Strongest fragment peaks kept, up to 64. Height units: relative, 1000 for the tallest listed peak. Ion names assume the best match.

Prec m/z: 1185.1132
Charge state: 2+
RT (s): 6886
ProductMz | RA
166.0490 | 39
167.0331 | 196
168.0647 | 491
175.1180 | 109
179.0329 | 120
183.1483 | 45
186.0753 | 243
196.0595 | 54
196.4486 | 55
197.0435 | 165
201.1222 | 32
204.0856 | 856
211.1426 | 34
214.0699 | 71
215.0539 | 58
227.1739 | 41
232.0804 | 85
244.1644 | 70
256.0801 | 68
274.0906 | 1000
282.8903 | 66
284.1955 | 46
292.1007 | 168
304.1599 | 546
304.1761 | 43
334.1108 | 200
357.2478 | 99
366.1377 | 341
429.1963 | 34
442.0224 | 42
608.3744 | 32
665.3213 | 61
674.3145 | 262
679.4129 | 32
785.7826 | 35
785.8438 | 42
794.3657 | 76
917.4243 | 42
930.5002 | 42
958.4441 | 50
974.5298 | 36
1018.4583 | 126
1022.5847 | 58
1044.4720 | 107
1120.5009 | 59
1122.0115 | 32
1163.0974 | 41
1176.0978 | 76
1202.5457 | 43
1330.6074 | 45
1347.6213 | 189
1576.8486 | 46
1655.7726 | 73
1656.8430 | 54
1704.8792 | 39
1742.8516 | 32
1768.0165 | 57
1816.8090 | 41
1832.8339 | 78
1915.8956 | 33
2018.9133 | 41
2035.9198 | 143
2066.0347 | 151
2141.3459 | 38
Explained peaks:
175.1180,y1 +R
304.1599,y2 +E
665.3213,y5 +VFD
794.3657,y6 +E
1347.6213,y11
674.3145,y11^2
1915.8956,y17
227.1739,b2 +LL
284.1955,b3 +G
1022.5847,b11
1704.8792,b17
2066.0347,b20 +VFD
608.3744,b7-H2O
679.4129,b8-H2O
1176.0978,precursor-H2O^2
Peptide call: LLGVAATAPLDAPNRDEVFDER - 0.90
Mods: none; Precursor error: +4.0 ppm; Matched intensity: 23%; From protein: Vinculin (VCL, A0A671YIS2); Observed mass: 2368.212 Da; Order not shown by the fragments: V4-A5, A6-D11, A12-D16, V18-D20

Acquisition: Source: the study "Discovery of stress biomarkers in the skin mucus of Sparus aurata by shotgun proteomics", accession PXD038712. Taxon: Sparus aurata. The sample: material: skin mucus; treatment: hypoxia. Protein cleavage by trypsin. Mass spectrometer used: Q Exactive.